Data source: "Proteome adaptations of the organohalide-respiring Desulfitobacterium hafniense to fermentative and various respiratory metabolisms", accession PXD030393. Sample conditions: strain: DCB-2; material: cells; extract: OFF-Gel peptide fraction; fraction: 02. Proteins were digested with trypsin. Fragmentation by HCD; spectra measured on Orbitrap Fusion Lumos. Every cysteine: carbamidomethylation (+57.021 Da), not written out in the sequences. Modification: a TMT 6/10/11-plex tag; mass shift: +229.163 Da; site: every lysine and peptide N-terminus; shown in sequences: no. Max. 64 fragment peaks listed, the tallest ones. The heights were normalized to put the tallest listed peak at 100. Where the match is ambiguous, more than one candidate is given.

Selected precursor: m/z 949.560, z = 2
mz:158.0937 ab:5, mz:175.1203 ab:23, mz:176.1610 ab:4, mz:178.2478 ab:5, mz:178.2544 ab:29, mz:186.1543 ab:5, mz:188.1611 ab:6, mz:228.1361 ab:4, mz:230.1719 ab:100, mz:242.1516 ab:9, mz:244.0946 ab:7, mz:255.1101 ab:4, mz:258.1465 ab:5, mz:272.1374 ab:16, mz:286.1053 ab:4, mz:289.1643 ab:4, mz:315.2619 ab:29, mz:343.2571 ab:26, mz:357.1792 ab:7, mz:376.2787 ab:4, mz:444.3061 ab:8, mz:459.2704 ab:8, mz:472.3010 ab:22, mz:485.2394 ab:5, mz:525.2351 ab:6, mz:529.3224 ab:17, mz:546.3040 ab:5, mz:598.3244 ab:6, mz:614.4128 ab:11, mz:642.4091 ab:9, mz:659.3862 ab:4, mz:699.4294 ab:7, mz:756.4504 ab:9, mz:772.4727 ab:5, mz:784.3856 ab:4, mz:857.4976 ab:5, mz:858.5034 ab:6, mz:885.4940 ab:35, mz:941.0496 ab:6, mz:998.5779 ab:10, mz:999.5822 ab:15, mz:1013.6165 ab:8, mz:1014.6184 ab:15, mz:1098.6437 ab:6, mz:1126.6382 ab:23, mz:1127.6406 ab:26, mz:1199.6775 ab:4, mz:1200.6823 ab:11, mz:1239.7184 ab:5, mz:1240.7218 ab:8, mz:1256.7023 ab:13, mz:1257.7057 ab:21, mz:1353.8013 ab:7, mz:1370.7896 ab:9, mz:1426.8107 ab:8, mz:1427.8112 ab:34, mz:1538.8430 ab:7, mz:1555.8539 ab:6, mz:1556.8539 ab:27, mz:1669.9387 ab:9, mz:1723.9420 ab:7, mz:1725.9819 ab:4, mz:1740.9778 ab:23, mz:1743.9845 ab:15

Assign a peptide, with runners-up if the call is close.
IEGLGGELQIISGINR
P(correct): 0.99

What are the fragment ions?
175.12 -> y1+ | 289.16 -> y2+ | 459.27 -> y4+ | 546.30 -> y5+ | 659.39 -> y6+ | 772.47 -> y7+ | 1013.62 -> y9+ | 1199.68 -> y11+ | 1256.70 -> y12+ | 1426.81 -> y14+ | 1555.85 -> y15+ | 343.26 -> b1+ | 472.30 -> b2+ | 529.32 -> b3+ | 642.41 -> b4+ | 699.43 -> b5+ | 756.45 -> b6+ | 885.49 -> b7+ | 998.58 -> b8+ | 1126.64 -> b9+ | 1239.72 -> b10+ | 158.09 -> y1-NH3+ | 272.14 -> y2-NH3+ | 315.26 -> a1+ | 444.31 -> a2+ | 614.41 -> a4+ | 857.50 -> a7+ | 1098.64 -> a9+ | 941.05 -> parent-NH3++ | 228.14 -> int IN | 242.15 -> int LQ | 244.09 -> int GGE | 258.15 -> int ISG | 357.18 -> int EGLG | 230.17 -> cleaved tag | 1127.64 -> b9+ iso1 | 1240.72 -> b10+ iso1

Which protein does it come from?
Histidine kinase (Dhaf_0099, B8FY63), residues 758 to 773.

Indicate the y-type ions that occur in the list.
y1, y2, y4, y5, y6, y7, y9, y11, y12, y14 and y15.